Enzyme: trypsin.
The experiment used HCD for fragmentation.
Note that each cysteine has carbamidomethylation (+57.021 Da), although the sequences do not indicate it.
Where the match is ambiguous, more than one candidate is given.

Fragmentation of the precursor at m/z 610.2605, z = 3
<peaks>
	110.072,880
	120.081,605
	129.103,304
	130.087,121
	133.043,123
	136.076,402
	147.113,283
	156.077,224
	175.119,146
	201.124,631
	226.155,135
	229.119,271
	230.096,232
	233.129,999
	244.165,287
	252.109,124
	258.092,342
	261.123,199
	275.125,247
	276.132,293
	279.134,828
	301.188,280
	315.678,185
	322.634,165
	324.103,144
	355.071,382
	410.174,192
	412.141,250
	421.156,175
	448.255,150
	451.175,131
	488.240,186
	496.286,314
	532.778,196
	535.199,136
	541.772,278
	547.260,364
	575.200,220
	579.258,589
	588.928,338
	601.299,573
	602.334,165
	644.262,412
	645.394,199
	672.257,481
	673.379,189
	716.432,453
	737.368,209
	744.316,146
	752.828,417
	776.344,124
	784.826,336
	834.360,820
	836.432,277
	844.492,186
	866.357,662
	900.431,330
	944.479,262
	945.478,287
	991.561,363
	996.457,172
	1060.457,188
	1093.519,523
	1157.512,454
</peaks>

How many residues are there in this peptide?
15 residues in total.

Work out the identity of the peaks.
147.113,y1 +K
244.165,y2 +P
301.188,y3 +G
448.255,y4 +F
737.368,y7 +AAM[Oxidation]
900.431,y8 +Y
1060.457,y9 +C
1157.512,y10 +P
579.258,y10++
784.826,y13++ +CNH
866.357,y14++ +Y
261.123,b2 +PY
421.156,b3 +C
535.199,b4 +N
672.257,b5 +H
129.103,y1-H2O
130.087,y1-NH3
226.155,y2-H2O
602.334,y6-CH4SO
836.432,y8-CH4SO
996.457,y9-CH4SO
1093.519,y10-CH4SO
547.260,y10-CH4SO++
752.828,y13-CH4SO++
834.360,y14-CH4SO++
233.129,a2
644.262,a5
588.928,precursor-CH4SO+++
412.141,int(CNH)
575.200,int(YCNH)
110.072,Imm-H
120.081,Imm-F
133.043,Imm-C(cam)
136.076,Imm-Y

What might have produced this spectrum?
PYCNHPCYAAM[Oxidation]FGPK
Assignment confidence: very high

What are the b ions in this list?
b2, b3, b4 and b5.